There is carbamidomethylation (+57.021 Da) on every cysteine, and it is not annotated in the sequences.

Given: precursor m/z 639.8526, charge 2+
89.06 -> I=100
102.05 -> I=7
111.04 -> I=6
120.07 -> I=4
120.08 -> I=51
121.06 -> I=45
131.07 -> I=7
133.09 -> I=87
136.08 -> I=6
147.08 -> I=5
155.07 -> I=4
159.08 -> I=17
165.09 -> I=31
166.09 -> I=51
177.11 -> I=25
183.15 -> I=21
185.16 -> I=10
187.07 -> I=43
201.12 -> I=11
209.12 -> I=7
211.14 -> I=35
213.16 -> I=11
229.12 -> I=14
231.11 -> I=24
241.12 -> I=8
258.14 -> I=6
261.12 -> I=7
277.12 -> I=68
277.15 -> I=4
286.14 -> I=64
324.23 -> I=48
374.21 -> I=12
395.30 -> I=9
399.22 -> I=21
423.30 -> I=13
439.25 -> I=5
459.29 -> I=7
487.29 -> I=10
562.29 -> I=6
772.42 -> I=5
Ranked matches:
  DAVIYPILVEF (confidence 0.99)
Mods: none; Mass error: -0.1 ppm; Backbone bonds with an ion: 6 of 10; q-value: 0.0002; Protein match: Hypoxia up-regulated protein 1 (Hyou1, Q9JKR6); Neutral mass: 1277.691 Da; Cleavage: one end was not made by the enzyme
Fragment ions: 166.09 (y1); 187.07 (b2); 286.14 (b3); 399.22 (b4); 562.29 (b5); 772.42 (b7); 277.12 (y2-18); 159.08 (a2); 258.14 (a3); 324.23 (internal PIL); 374.21 (internal IYP); 423.30 (internal PILV); 487.29 (internal IYPI); 102.05 (immonium E); 120.08 (immonium F); 136.08 (immonium Y)

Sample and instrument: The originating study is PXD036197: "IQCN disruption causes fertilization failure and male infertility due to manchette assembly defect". The sample was sourced from Mus musculus. Experimental condition: strain: C57BL/6J; material: testis; time: 8 weeks of age; extract: calmodulin immunoprecipitation eluate. Protease for the digest: trypsin. Data were collected on Q Exactive HF. Fragment m/z values are singly charged equivalents where a charge could be assigned, and as recorded otherwise.